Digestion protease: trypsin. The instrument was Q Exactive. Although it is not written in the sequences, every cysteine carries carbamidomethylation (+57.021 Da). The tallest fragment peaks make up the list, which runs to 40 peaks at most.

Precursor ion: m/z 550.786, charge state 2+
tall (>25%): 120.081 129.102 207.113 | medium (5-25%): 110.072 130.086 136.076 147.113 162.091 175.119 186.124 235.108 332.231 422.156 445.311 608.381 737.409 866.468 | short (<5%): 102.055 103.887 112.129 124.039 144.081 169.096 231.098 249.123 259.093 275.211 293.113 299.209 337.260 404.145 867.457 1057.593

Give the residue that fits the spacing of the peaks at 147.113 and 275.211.
Here the gap is 128.098, a match for lysine (K) with its residue mass of 128.095.

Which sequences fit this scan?
SFEEYLGKK
Estimated confidence: secure

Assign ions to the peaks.
m/z 102.055: immonium E
m/z 120.081: immonium F
m/z 129.102: y1-H2O
m/z 130.086: y1-NH3
m/z 136.076: immonium Y
m/z 147.113: y1
m/z 186.124: internal-GK
m/z 207.113: a2
m/z 231.098: internal-EE-CO
m/z 235.108: b2
m/z 259.093: internal-EE
m/z 275.211: y2
m/z 293.113: internal-EY
m/z 299.209: internal-LGK
m/z 332.231: y3
m/z 404.145: internal-EEY-H2O
m/z 422.156: internal-EEY
m/z 445.311: y4
m/z 608.381: y5
m/z 737.409: y6
m/z 866.468: y7